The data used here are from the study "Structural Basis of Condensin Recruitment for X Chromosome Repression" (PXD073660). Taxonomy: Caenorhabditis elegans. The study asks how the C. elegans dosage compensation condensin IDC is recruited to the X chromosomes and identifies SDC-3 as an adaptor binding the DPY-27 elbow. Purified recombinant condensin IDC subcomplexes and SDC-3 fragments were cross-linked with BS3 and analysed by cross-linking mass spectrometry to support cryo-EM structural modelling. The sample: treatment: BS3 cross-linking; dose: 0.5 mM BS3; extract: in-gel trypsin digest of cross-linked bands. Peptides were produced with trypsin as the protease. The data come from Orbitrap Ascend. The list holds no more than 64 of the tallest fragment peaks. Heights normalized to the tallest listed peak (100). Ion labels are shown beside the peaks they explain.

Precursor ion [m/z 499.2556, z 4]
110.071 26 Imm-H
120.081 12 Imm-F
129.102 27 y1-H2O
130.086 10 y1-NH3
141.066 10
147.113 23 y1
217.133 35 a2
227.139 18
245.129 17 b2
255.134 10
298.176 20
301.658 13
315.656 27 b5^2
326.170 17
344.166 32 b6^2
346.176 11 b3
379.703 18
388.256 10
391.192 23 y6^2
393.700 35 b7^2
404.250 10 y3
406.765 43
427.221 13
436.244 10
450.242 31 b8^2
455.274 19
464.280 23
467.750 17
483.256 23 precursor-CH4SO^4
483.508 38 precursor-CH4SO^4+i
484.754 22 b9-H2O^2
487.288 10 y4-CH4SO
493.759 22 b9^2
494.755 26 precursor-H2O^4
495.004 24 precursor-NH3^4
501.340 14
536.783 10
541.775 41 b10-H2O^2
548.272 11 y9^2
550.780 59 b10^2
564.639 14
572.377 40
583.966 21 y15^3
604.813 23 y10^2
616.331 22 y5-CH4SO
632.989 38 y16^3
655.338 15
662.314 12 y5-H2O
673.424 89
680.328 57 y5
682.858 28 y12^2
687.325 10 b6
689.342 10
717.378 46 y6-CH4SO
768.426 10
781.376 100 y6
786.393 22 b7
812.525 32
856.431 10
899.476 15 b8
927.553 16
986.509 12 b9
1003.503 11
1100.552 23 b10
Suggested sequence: PFTFHGVISNITEM(+15.99)KEK
Assignment confidence: firm
Other possibilities: none
Modifications: oxidation on M14 | Elemental formula: C90H140N22O27S | Calculated monoisotopic mass: 1992.9979 Da | Mass error: -2.3 ppm | Intensity explained: 67% | Cleavages seen: 13 of 16 | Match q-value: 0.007 | Source protein: Zinc finger protein sdc-3 (sdc-3, P34706) | Residues the ladder does not order: F4-H5, E13-M14, K15-E16